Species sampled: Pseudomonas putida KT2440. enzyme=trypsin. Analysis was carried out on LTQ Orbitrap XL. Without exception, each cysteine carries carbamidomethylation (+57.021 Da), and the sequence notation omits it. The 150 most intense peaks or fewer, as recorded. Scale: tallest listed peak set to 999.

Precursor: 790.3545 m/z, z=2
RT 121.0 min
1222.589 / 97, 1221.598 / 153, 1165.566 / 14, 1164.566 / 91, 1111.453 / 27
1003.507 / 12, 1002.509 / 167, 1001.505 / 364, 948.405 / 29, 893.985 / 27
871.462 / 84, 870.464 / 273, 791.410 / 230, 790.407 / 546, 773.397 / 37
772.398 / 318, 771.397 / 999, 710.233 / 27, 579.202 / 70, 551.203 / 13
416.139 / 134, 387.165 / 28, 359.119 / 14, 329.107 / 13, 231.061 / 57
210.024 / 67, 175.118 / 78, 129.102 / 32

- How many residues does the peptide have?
  It contains 14 residues.

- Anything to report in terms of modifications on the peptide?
  The answer is no.

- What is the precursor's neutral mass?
  It is 1578.694 Da, since (m/z − 1.00728) × 2 gives that value.

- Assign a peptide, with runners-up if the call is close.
  DDQGYMVPAEEVAR (prob. 99%)

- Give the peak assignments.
  y7+	771.40
y9+	1001.51
y7+ isotope	772.40
y8+	870.46
y9+ isotope	1002.51
y11+	1221.60
b4+	416.14
y10+	1164.57
y8+ isotope	871.46
y1+	175.12
b5+	579.20
b2+	231.06
y7+ 2nd isotope	773.40
b3+	359.12
y10+ isotope	1165.57
y9+ 2nd isotope	1003.51

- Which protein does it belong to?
  Cytochrome bo(3) ubiquinol oxidase subunit 1 (cyoB, Q9WWR2), residues 632 to 645; the same sequence is also encoded elsewhere (other genes: 9).

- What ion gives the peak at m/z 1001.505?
  m/z 1001.505 is assigned as y9+, that is, the last 9 residues (MVPAEEVAR), charge 1+.

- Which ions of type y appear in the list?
  y1, y7, y8, y9, y10 and y11.